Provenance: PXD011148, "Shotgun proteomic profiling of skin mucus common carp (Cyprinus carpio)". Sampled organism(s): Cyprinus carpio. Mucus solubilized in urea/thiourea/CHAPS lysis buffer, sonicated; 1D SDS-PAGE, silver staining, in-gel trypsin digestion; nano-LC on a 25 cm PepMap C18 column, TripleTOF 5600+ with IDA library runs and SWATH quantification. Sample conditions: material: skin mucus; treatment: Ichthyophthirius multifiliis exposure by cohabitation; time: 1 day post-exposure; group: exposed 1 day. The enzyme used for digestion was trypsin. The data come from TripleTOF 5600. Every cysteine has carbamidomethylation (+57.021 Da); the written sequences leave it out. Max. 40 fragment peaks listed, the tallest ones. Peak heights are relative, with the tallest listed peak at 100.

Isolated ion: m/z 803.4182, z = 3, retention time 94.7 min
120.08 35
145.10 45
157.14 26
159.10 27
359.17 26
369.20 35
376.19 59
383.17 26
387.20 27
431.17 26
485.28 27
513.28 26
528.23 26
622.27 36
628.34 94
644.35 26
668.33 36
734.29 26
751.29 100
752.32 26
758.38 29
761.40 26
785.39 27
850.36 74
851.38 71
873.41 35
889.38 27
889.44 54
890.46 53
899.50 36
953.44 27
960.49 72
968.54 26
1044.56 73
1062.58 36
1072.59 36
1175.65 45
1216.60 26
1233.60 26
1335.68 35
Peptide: TALLYHLSYLCLANFPNLER - 0.90
Molecular formula: C111H170N28O30S
Matched intensity: 44%
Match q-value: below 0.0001
Source protein: Uncharacterized protein LOC122136657 (LOC122136657, A0A9Q9ZX07)
Position in protein: 26-45
Residues the ladder does not order: T1-S8, N14-F15, P16-R20
Fragment assignments:
120.08 35 Imm-F
145.10 45 a2
157.14 26 unassigned
159.10 27 unassigned
359.17 26 internal-NFP
369.20 35 unassigned
376.19 59 unassigned
383.17 26 unassigned
387.20 27 unassigned
431.17 26 unassigned
485.28 27 unassigned
513.28 26 y4-H2O
528.23 26 unassigned
622.27 36 unassigned
628.34 94 y5
644.35 26 unassigned
668.33 36 b11++
734.29 26 unassigned
751.29 100 unassigned
752.32 26 unassigned
758.38 29 y6-NH3
761.40 26 unassigned
785.39 27 unassigned
850.36 74 unassigned
851.38 71 unassigned
873.41 35 unassigned
889.38 27 unassigned
889.44 54 y7
890.46 53 unassigned
899.50 36 b8
953.44 27 unassigned
960.49 72 y8
968.54 26 unassigned
1044.56 73 b9-H2O
1062.58 36 b9
1072.59 36 unassigned
1175.65 45 b10
1216.60 26 y10-NH3
1233.60 26 y10
1335.68 35 b11